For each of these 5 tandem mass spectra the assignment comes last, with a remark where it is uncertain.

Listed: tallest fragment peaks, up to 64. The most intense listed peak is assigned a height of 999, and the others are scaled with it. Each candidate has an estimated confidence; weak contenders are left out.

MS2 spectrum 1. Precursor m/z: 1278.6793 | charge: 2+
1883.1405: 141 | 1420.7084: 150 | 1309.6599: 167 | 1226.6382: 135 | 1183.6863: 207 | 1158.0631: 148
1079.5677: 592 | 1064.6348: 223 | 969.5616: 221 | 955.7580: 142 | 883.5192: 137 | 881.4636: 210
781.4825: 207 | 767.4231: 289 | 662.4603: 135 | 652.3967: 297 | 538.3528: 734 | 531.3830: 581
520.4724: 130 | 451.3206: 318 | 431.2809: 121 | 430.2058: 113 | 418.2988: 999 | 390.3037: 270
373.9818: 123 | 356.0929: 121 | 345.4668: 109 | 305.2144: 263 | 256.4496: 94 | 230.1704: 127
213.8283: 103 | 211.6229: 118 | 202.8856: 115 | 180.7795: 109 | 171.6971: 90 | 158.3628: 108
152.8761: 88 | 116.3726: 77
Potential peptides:
  [TMTpro]-LIYSTSLTM[Oxidation]FPTNN[Deamidated]NSK[TMTpro]	likely
  [TMTpro]-LIYSTSLTM[Oxidation]FPTNNN[Deamidated]SK[TMTpro]	long shot
Positional isomers that this scan does not fully resolve.
Explained peaks, assuming the first:
1883.1405: 141 "none" | 1420.7084: 150 "none" | 1309.6599: 167 "none" | 1226.6382: 135 "y8+" | 1183.6863: 207 "b8+" | 1158.0631: 148 "none"
1079.5677: 592 "y7+" | 1064.6348: 223 "b7-H2O+" | 969.5616: 221 "b6+" | 955.7580: 142 "none" | 883.5192: 137 "none" | 881.4636: 210 "y5+"
781.4825: 207 "b4+" | 767.4231: 289 "y4+" | 662.4603: 135 "none" | 652.3967: 297 "y3+" | 538.3528: 734 "y2+" | 531.3830: 581 "b2+"
520.4724: 130 "none" | 451.3206: 318 "y1+" | 431.2809: 121 "none" | 430.2058: 113 "none" | 418.2988: 999 "b1+" | 390.3037: 270 "a1+"
373.9818: 123 "none" | 356.0929: 121 "none" | 345.4668: 109 "none" | 305.2144: 263 "cleaved tag" | 256.4496: 94 "none" | 230.1704: 127 "none"
213.8283: 103 "none" | 211.6229: 118 "none" | 202.8856: 115 "none" | 180.7795: 109 "none" | 171.6971: 90 "none" | 158.3628: 108 "none"
152.8761: 88 "none" | 116.3726: 77 "none"

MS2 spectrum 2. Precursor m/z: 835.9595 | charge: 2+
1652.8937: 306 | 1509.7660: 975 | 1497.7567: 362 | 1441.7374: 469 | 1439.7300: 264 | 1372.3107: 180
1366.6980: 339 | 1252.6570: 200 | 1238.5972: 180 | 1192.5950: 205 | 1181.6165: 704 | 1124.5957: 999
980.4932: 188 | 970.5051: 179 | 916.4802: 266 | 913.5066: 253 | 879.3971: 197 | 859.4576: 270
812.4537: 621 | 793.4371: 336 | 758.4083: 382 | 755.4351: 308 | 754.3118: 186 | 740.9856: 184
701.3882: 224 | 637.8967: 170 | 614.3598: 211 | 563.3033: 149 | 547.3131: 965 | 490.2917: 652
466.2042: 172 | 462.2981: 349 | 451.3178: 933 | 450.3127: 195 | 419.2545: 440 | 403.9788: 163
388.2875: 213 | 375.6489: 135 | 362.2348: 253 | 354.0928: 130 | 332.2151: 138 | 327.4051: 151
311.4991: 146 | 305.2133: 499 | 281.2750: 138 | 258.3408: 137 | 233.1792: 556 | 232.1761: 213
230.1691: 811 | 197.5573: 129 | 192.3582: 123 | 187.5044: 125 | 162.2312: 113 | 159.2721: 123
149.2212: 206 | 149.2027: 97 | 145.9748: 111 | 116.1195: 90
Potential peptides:
  [TMTpro]-GGAGPGGTGGGW[Trp->Kynurenin]K[TMTpro]	very likely
Mass error: +0.7 ppm
Explained peaks:
1652.8937: 306 "none" | 1509.7660: 975 "none" | 1497.7567: 362 "none" | 1441.7374: 469 "none" | 1439.7300: 264 "none" | 1372.3107: 180 "none"
1366.6980: 339 "none" | 1252.6570: 200 "y11+" | 1238.5972: 180 "none" | 1192.5950: 205 "none" | 1181.6165: 704 "y10+" | 1124.5957: 999 "y9+"
980.4932: 188 "none" | 970.5051: 179 "none" | 916.4802: 266 "b9+" | 913.5066: 253 "y6+" | 879.3971: 197 "none" | 859.4576: 270 "b8+"
812.4537: 621 "y5+" | 793.4371: 336 "none" | 758.4083: 382 "b7+" | 755.4351: 308 "y4+" | 754.3118: 186 "none" | 740.9856: 184 "none"
701.3882: 224 "b6+" | 637.8967: 170 "none" | 614.3598: 211 "none" | 563.3033: 149 "none" | 547.3131: 965 "b4+" | 490.2917: 652 "b3+"
466.2042: 172 "none" | 462.2981: 349 "a3+" | 451.3178: 933 "y1+" | 450.3127: 195 "none" | 419.2545: 440 "b2+" | 403.9788: 163 "none"
388.2875: 213 "none" | 375.6489: 135 "none" | 362.2348: 253 "b1+" | 354.0928: 130 "none" | 332.2151: 138 "none" | 327.4051: 151 "none"
311.4991: 146 "none" | 305.2133: 499 "cleaved tag" | 281.2750: 138 "none" | 258.3408: 137 "none" | 233.1792: 556 "none" | 232.1761: 213 "none"
230.1691: 811 "none" | 197.5573: 129 "none" | 192.3582: 123 "none" | 187.5044: 125 "none" | 162.2312: 113 "none" | 159.2721: 123 "none"
149.2212: 206 "none" | 149.2027: 97 "none" | 145.9748: 111 "none" | 116.1195: 90 "none"

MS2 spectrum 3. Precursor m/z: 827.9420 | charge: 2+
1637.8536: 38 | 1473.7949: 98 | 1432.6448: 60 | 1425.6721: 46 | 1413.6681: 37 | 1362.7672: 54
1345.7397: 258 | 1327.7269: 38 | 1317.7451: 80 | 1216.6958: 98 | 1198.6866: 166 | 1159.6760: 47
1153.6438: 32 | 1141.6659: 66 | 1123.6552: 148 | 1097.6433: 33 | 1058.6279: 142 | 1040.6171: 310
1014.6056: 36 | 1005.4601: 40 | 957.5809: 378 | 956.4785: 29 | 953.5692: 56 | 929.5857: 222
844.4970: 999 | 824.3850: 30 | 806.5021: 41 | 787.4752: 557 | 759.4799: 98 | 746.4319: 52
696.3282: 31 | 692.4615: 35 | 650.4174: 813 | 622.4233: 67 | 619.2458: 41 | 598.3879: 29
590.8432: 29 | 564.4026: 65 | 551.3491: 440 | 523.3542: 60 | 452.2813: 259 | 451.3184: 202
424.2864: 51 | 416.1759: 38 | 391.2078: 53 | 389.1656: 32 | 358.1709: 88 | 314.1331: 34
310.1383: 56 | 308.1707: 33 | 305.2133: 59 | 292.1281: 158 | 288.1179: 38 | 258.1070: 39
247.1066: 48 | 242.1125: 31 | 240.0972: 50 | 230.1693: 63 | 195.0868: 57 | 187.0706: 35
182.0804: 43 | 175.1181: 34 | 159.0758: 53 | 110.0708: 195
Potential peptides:
  [TMTpro]-FVVHGLTTGEQY	near certain
Mass error: +0.4 ppm
Explained peaks:
1637.8536: 38 "none" | 1473.7949: 98 "b11+" | 1432.6448: 60 "none" | 1425.6721: 46 "none" | 1413.6681: 37 "none" | 1362.7672: 54 "none"
1345.7397: 258 "b10+" | 1327.7269: 38 "b10-H2O+" | 1317.7451: 80 "a10+" | 1216.6958: 98 "b9+" | 1198.6866: 166 "b9-H2O+" | 1159.6760: 47 "b8+"
1153.6438: 32 "none" | 1141.6659: 66 "b8-H2O+" | 1123.6552: 148 "none" | 1097.6433: 33 "none" | 1058.6279: 142 "b7+" | 1040.6171: 310 "b7-H2O+"
1014.6056: 36 "none" | 1005.4601: 40 "y9+" | 957.5809: 378 "b6+" | 956.4785: 29 "none" | 953.5692: 56 "none" | 929.5857: 222 "a6+"
844.4970: 999 "b5+" | 824.3850: 30 "none" | 806.5021: 41 "none" | 787.4752: 557 "b4+" | 759.4799: 98 "a4+" | 746.4319: 52 "none"
696.3282: 31 "none" | 692.4615: 35 "none" | 650.4174: 813 "b3+" | 622.4233: 67 "a3+" | 619.2458: 41 "none" | 598.3879: 29 "none"
590.8432: 29 "none" | 564.4026: 65 "none" | 551.3491: 440 "b2+" | 523.3542: 60 "a2+" | 452.2813: 259 "b1+" | 451.3184: 202 "none"
424.2864: 51 "a1+" | 416.1759: 38 "internal TGEQ" | 391.2078: 53 "none" | 389.1656: 32 "internal TTGE" | 358.1709: 88 "none" | 314.1331: 34 "none"
310.1383: 56 "y2+" | 308.1707: 33 "internal HGL" | 305.2133: 59 "cleaved tag" | 292.1281: 158 "y2-H2O+" | 288.1179: 38 "internal TGE" | 258.1070: 39 "internal EQ"
247.1066: 48 "none" | 242.1125: 31 "none" | 240.0972: 50 "internal EQ-H2O" | 230.1693: 63 "none" | 195.0868: 57 "internal HG" | 187.0706: 35 "internal GE"
182.0804: 43 "y1+" | 175.1181: 34 "none" | 159.0758: 53 "internal TG" | 110.0708: 195 "Imm-H"

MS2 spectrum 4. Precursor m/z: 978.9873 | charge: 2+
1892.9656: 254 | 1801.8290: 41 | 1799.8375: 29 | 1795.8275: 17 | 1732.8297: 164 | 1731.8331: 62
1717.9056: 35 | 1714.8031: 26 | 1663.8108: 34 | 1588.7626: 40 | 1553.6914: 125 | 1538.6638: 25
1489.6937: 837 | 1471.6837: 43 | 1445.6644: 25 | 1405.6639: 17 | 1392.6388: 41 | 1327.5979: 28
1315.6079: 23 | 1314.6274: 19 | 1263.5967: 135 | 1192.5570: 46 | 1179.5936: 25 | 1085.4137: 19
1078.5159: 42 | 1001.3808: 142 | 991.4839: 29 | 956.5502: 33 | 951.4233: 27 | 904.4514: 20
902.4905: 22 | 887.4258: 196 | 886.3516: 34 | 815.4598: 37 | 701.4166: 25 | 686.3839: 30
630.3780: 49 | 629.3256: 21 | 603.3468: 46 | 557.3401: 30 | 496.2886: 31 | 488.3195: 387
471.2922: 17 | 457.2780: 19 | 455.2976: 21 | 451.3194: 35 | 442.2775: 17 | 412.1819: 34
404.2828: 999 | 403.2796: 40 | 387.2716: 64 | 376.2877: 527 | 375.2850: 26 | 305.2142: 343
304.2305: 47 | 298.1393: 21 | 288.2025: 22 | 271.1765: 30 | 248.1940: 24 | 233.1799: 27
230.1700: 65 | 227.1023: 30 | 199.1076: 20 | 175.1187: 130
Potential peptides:
  [TMTpro]-VPEANSSW[Dioxidation]M[Oxidation]DTVIR	very likely
Mass error: +0.9 ppm
Explained peaks:
1892.9656: 254 "none" | 1801.8290: 41 "none" | 1799.8375: 29 "none" | 1795.8275: 17 "none" | 1732.8297: 164 "none" | 1731.8331: 62 "none"
1717.9056: 35 "none" | 1714.8031: 26 "none" | 1663.8108: 34 "none" | 1588.7626: 40 "none" | 1553.6914: 125 "y13+" | 1538.6638: 25 "none"
1489.6937: 837 "y13-CH4SO+" | 1471.6837: 43 "none" | 1445.6644: 25 "none" | 1405.6639: 17 "b10-CH4SO+" | 1392.6388: 41 "y12-CH4SO+" | 1327.5979: 28 "y11+"
1315.6079: 23 "none" | 1314.6274: 19 "none" | 1263.5967: 135 "y11-CH4SO+" | 1192.5570: 46 "y10-CH4SO+" | 1179.5936: 25 "none" | 1085.4137: 19 "none"
1078.5159: 42 "y9-CH4SO+" | 1001.3808: 142 "none" | 991.4839: 29 "y8-CH4SO+" | 956.5502: 33 "none" | 951.4233: 27 "y7-NH3+" | 904.4514: 20 "y7-CH4SO+"
902.4905: 22 "b6+" | 887.4258: 196 "none" | 886.3516: 34 "none" | 815.4598: 37 "b5+" | 701.4166: 25 "b4+" | 686.3839: 30 "y6-CH4SO+"
630.3780: 49 "b3+" | 629.3256: 21 "none" | 603.3468: 46 "y5+" | 557.3401: 30 "none" | 496.2886: 31 "none" | 488.3195: 387 "y4+"
471.2922: 17 "y4-NH3+" | 457.2780: 19 "none" | 455.2976: 21 "none" | 451.3194: 35 "none" | 442.2775: 17 "none" | 412.1819: 34 "internal PEAN"
404.2828: 999 "b1+" | 403.2796: 40 "none" | 387.2716: 64 "y3+" | 376.2877: 527 "a1+" | 375.2850: 26 "none" | 305.2142: 343 "cleaved tag"
304.2305: 47 "none" | 298.1393: 21 "internal PEA" | 288.2025: 22 "y2+" | 271.1765: 30 "y2-NH3+" | 248.1940: 24 "none" | 233.1799: 27 "none"
230.1700: 65 "none" | 227.1023: 30 "internal PE" | 199.1076: 20 "internal PE-CO" | 175.1187: 130 "y1+"

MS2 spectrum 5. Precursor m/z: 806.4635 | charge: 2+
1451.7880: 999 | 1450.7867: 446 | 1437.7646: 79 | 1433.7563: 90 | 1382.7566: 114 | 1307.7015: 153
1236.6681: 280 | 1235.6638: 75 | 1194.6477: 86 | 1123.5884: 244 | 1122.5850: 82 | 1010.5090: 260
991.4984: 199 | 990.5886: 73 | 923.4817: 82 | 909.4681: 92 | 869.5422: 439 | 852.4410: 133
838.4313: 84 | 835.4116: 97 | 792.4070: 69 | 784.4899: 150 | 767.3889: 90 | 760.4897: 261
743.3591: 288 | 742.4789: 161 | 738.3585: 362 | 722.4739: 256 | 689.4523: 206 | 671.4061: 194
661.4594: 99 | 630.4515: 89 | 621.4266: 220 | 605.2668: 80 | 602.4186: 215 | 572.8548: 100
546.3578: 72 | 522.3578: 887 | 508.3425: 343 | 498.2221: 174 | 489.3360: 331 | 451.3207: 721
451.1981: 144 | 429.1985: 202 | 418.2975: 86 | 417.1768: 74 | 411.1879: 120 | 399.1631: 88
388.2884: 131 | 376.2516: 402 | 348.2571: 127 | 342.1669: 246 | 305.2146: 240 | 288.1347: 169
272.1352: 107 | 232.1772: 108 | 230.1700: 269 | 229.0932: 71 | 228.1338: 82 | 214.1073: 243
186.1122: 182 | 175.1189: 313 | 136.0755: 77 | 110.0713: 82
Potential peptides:
  [TMTpro]-ALLSAPW[Trp->Kynurenin]YLNR	very likely
Mass error: +1.2 ppm
Explained peaks:
1451.7880: 999 "none" | 1450.7867: 446 "none" | 1437.7646: 79 "none" | 1433.7563: 90 "none" | 1382.7566: 114 "none" | 1307.7015: 153 "none"
1236.6681: 280 "y10+" | 1235.6638: 75 "none" | 1194.6477: 86 "none" | 1123.5884: 244 "y9+" | 1122.5850: 82 "none" | 1010.5090: 260 "y8+"
991.4984: 199 "none" | 990.5886: 73 "none" | 923.4817: 82 "y7+" | 909.4681: 92 "none" | 869.5422: 439 "none" | 852.4410: 133 "y6+"
838.4313: 84 "none" | 835.4116: 97 "y6-NH3+" | 792.4070: 69 "none" | 784.4899: 150 "none" | 767.3889: 90 "none" | 760.4897: 261 "b5+"
743.3591: 288 "none" | 742.4789: 161 "b5-H2O+" | 738.3585: 362 "y5-NH3+" | 722.4739: 256 "none" | 689.4523: 206 "b4+" | 671.4061: 194 "none"
661.4594: 99 "a4+" | 630.4515: 89 "none" | 621.4266: 220 "none" | 605.2668: 80 "none" | 602.4186: 215 "b3+" | 572.8548: 100 "none"
546.3578: 72 "none" | 522.3578: 887 "none" | 508.3425: 343 "none" | 498.2221: 174 "none" | 489.3360: 331 "b2+" | 451.3207: 721 "none"
451.1981: 144 "internal PW[Trp->Kynurenin]Y" | 429.1985: 202 "none" | 418.2975: 86 "none" | 417.1768: 74 "none" | 411.1879: 120 "none" | 399.1631: 88 "none"
388.2884: 131 "none" | 376.2516: 402 "b1+" | 348.2571: 127 "a1+" | 342.1669: 246 "none" | 305.2146: 240 "cleaved tag" | 288.1347: 169 "none"
272.1352: 107 "y2-NH3+" | 232.1772: 108 "none" | 230.1700: 269 "none" | 229.0932: 71 "none" | 228.1338: 82 "none" | 214.1073: 243 "none"
186.1122: 182 "none" | 175.1189: 313 "y1+" | 136.0755: 77 "Imm-Y" | 110.0713: 82 "none"

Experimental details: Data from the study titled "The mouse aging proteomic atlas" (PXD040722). This sample is of Mus musculus origin. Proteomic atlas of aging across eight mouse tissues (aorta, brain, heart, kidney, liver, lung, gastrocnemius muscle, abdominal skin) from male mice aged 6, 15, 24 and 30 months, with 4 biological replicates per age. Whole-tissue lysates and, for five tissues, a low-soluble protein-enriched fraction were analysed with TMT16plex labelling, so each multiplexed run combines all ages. Proteolysis: trypsin. What were the spectra measured on? Orbitrap Fusion Lumos.